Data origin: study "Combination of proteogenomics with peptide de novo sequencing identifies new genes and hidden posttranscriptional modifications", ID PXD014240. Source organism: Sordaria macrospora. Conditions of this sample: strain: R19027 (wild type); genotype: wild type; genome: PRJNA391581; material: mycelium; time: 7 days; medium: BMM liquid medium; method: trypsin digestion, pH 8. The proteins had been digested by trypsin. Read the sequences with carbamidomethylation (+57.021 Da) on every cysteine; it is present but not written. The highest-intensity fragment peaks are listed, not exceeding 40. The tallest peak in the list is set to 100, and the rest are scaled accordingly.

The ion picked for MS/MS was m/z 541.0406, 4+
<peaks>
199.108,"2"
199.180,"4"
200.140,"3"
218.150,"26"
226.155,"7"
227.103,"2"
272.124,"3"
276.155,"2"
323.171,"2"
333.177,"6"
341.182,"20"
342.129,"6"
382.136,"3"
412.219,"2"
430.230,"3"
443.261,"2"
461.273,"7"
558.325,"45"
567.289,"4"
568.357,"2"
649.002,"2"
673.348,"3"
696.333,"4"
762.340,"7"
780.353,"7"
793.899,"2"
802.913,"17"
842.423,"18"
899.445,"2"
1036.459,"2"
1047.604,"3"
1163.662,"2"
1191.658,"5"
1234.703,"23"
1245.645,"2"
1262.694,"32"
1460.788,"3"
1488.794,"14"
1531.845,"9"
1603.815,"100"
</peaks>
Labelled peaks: 199.108 int PE-CO; 199.180 a2; 200.140 y2-H2O; 218.150 y2; 226.155 int PK; 227.103 int PE; 333.177 y3; 341.182 int DPK; 342.129 int PED; 412.219 int PKDA; 443.261 y4-H2O; 461.273 y4; 558.325 y5; 568.357 b5; 673.348 y6; 793.899 b15-NH3^2; 842.423 b16-NH3^2; 899.445 y8; 1047.604 b9; 1163.662 a11; 1191.658 b11; 1234.703 a12; 1262.694 b12; 1460.788 a14; 1488.794 b14; 1603.815 b15
Ranked matches: {"LIANRPRPEGSAPEDPKDAK": "90%"}
Modifications: none | Monoisotopic mass: 2160.1287 Da | Precursor mass error: +2.1 ppm | Explained intensity: 84% | Bonds covered: 9 of 19 | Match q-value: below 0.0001 | Observed mass: 2160.133 Da | Order not shown by the fragments: L1-R5, P6-E9, G10-S11, P13-E14, A19-K20